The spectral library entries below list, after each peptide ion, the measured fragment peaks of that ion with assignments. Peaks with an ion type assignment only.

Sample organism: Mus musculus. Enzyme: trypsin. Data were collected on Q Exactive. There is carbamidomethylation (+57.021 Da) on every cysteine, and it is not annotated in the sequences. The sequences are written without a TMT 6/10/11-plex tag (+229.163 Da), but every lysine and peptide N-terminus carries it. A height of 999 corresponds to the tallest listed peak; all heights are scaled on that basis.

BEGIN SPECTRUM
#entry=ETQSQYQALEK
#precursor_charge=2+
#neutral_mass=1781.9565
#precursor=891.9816
230.171=738 "tag ion"
331.220=388 "a1+"
359.215=467 "b1+"
376.276=999 "y1+"
460.262=269 "b2+"
505.323=504 "y2+"
588.320=480 "b3+"
618.401=387 "y3+"
689.442=486 "y4+"
803.415=362 "b5+"
817.502=325 "y5+"
882.976=455 "p-H2O++"
883.479=730 "p-NH3++"
966.477=248 "b6+"
980.569=318 "y6+"
1108.611=334 "y7+"
1195.648=280 "y8+"
END SPECTRUM
How sure: high

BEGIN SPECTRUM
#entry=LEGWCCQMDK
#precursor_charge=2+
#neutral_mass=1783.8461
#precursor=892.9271
230.170=840 "tag ion"
289.098=64 "internal CQ"
315.260=249 "a1+"
343.256=410 "b1+"
376.276=999 "y1+"
444.303=127 "a2+"
472.298=380 "b2+"
491.306=160 "y2+"
529.319=133 "b3+"
622.343=155 "y3+"
687.405=90 "a4+"
715.396=97 "b4+"
750.397=68 "y4+"
847.431=123 "a5+"
875.430=112 "b5+"
883.923=134 "p-H2O++"
910.429=167 "y5+"
1070.460=145 "y6+"
1163.520=85 "b7+"
1294.548=101 "b8+"
1313.557=226 "y8+"
1409.578=350 "b9+"
1442.627=107 "y9+"
END SPECTRUM
How sure: high

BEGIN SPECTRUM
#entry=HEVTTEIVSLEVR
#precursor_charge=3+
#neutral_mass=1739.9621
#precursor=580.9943
102.056=200 "imm E"
110.072=124 "imm H"
175.120=392 "y1+"
230.170=616 "tag ion"
231.098=170 "internal TE"
274.187=390 "y2+"
298.174=311 "b3++"
339.693=361 "b4-H2O++"
348.698=176 "b4++"
367.230=278 "b1+"
390.215=267 "b5-H2O++"
454.736=413 "b6-H2O++"
463.743=380 "b6++"
496.272=526 "b2+"
516.316=184 "y4+"
595.339=333 "b3+"
603.347=993 "y5+"
696.388=164 "b4+"
702.414=999 "y6+"
815.503=349 "y7+"
926.479=458 "b6+"
944.536=190 "y8+"
1045.588=160 "y9+"
END SPECTRUM
How sure: high

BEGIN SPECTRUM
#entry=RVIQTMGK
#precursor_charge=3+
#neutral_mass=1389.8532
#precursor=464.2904
101.071=184 "imm Q"
104.053=219 "imm M"
193.639=185 "b1++"
230.170=938 "tag ion"
363.745=154 "b4++"
376.276=912 "y1+"
414.267=133 "b5++"
433.298=999 "y2+"
458.287=243 "p-H2O+++"
468.315=263 "b2-NH3+"
564.338=500 "y3+"
581.395=203 "b3-NH3+"
665.386=371 "y4+"
END SPECTRUM
How sure: high